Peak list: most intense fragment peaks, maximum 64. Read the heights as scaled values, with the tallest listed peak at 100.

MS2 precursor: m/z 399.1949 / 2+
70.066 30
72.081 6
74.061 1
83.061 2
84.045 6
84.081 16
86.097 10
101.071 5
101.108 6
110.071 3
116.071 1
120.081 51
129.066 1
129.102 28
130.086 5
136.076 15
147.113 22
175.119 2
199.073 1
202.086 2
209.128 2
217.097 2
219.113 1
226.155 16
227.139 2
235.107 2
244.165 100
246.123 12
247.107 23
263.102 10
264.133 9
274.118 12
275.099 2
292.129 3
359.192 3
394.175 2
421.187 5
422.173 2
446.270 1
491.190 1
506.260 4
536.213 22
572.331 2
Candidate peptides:
#1 SFFGDPK (75%)
#2 SFGFDPK (15%)
Two adjacent residues could be the other way round.
Ions assigned (top candidate):
m/z 70.066: imm. P
m/z 84.081: imm. K-NH3
m/z 101.108: imm. K
m/z 120.081: imm. F
m/z 129.102: y1-H2O
m/z 130.086: y1-NH3
m/z 147.113: y1
m/z 217.097: b2-H2O
m/z 226.155: y2-H2O
m/z 227.139: y2-NH3
m/z 235.107: b2
m/z 244.165: y2
m/z 359.192: y3
m/z 421.187: b4-H2O
m/z 536.213: b5-H2O

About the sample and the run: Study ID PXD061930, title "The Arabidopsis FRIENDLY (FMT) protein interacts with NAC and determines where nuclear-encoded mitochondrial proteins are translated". The origin of the sample is Arabidopsis thaliana. Experimental condition: material: seedlings; time: 8 days growth, 6 h biotin labelling; medium: liquid medium; extract: streptavidin-purified biotinylated proteins, on-bead trypsin digest. Peptides were produced with trypsin as the protease. MS/MS acquired on Q Exactive Plus.